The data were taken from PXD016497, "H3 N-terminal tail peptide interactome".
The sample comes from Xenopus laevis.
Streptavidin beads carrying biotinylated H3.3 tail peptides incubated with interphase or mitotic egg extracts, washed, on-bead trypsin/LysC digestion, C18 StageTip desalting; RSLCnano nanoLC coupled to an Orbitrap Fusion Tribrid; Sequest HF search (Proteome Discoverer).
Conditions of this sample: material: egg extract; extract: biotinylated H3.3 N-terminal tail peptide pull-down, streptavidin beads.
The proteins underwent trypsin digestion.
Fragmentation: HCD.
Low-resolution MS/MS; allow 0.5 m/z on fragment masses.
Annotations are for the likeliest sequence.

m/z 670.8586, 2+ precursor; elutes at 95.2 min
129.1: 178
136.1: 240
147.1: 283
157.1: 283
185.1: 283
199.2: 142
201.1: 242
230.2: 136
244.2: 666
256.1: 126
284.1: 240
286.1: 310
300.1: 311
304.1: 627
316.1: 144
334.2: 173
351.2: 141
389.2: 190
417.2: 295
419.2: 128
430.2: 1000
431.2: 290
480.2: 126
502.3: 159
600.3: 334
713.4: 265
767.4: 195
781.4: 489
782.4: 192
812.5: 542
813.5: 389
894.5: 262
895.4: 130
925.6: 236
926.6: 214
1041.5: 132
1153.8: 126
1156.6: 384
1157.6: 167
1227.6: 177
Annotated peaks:
mz,ion
147.1,y(1)
351.2,y(3)
480.2,y(4)
781.4,y(7)
894.5,y(8)
1041.5,y(9)
1156.6,y(10)
1227.6,y(11)
185.1,b(2)
300.1,b(3)
129.1,y(1)-H2O
334.2,y(3)-NH3
157.1,a(2)
419.2,a(4)
782.4,y(7) isotope
895.4,y(8) isotope
1157.6,y(10) isotope
Interpretation: IADFLSTLEGFK (very high, 99%)
Elemental formula: C63H97N13O19
Monoisotopic mass: 1339.7024 Da
Precursor error: +0.2 ppm
Bonds covered: 8 of 11
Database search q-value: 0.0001
Neutral mass: 1339.703 Da